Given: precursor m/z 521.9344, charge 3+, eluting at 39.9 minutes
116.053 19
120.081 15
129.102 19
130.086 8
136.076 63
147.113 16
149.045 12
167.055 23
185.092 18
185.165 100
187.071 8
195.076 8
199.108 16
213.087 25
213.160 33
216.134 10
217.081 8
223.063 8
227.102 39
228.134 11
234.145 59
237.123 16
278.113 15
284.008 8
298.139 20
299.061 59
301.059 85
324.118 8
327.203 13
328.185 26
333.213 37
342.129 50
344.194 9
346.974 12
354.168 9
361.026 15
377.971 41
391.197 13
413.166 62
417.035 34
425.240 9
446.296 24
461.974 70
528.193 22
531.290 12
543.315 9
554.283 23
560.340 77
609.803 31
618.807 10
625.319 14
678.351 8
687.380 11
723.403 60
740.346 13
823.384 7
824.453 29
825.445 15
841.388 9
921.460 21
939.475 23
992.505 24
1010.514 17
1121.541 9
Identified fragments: 147.113 = y1 +K; 234.145 = y2 +S; 333.213 = y3 +V; 446.296 = y4 +L; 560.340 = y5 +N; 723.403 = y6 +Y; 824.453 = y7 +T; 939.475 = y8 +D; 1010.514 = y9 +A; 618.807 = y11^2+ +PQ[Deamidated]; 213.160 = b2 +VI; 328.185 = b3 +D; 425.240 = b4 +P; 554.283 = b5 +Q[Deamidated]; 625.319 = b6 +A; 740.346 = b7 +D; 841.388 = b8 +T; 129.102 = y1-18; 130.086 = y1-17; 216.134 = y2-18; 543.315 = y5-17; 921.460 = y8-18; 992.505 = y9-18; 1121.541 = y10-18; 609.803 = y11-18^2+; 823.384 = b8-18; 185.165 = a2; 185.092 = internal DP-28; 187.071 = internal AD; 199.108 = internal PQ[Deamidated]-28; 213.087 = internal DP; 217.081 = internal DT; 227.102 = internal PQ[Deamidated]; 228.134 = internal NL; 278.113 = internal YN; 298.139 = internal PQ[Deamidated]A; 327.203 = internal NLV; 342.129 = internal DPQ[Deamidated]; 391.197 = internal YNL; 413.166 = internal DPQ[Deamidated]A; 136.076 = imm. Y
Sequences that fit:
1. VIDPQ[Deamidated]ADTYNLVSK	confident
Modifications: deamidation on Q5; Formula: C69H110N16O25; Theoretical neutral mass: 1562.7828 Da; Bond coverage: 12 of 13; Protein match: Melanoma-associated antigen E2 (MAGEE2, Q8TD90); Measured neutral mass: 1562.781 Da

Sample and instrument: The biological material was derived from Homo sapiens. Proteins were subjected to digestion with trypsin. Ion dissociation was performed by HCD.